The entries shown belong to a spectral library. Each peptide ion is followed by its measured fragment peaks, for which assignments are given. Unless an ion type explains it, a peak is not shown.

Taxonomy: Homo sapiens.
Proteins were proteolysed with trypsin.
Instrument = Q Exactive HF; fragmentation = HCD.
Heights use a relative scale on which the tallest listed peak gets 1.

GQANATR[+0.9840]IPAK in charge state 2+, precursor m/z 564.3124
```
101.071/0.059 imm Q
129.102/1.000 y1-H2O
130.087/0.102 y1-NH3
147.113/0.269 y1
158.091/0.053 a2
169.061/0.204 b2-NH3
186.087/0.485 b2
218.151/0.065 y2
257.124/0.104 b3
315.202/0.469 y3
428.288/0.126 y4
686.419/0.089 y6
757.455/0.077 y7
871.497/0.057 y8
942.537/0.105 y9
```
How sure: fairly confident

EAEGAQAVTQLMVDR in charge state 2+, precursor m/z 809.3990
```
101.071/0.136 imm Q
102.055/0.229 a1
129.066/0.116 int. GA
171.113/0.099 int. AV
173.092/0.229 a2
175.119/0.449 y1
183.076/0.269 b2-H2O
187.071/0.375 int. EG
200.103/0.135 int. AQ
201.087/0.337 b2
212.103/0.123 int. TQ-H2O
230.113/0.120 int. TQ
240.100/0.073 int. AEG-H2O
257.124/0.148 int. GAQ
258.107/0.205 int. AEG
271.141/0.075 int. AQA
290.145/0.185 y2
299.171/0.069 int. QAV
312.118/0.156 b3-H2O
328.160/0.071 int. GAQA
329.144/0.112 int. AEGA
369.140/0.385 b4-H2O
386.165/0.079 int. EGAQ
389.215/0.204 y3
430.193/0.065 a5
440.177/0.280 b5-H2O
458.189/0.114 b5
520.255/0.291 y4
568.236/0.103 b6-H2O
586.246/0.077 b6
633.339/0.222 y5
639.273/0.189 b7-H2O
657.283/0.087 b7
761.397/0.221 y6
862.445/1.000 y7
961.513/0.794 y8
1032.550/0.994 y9
1143.587/0.147 y10-NH3
1160.610/0.551 y10
1231.648/0.129 y11
1288.669/0.248 y12
```
How sure: confident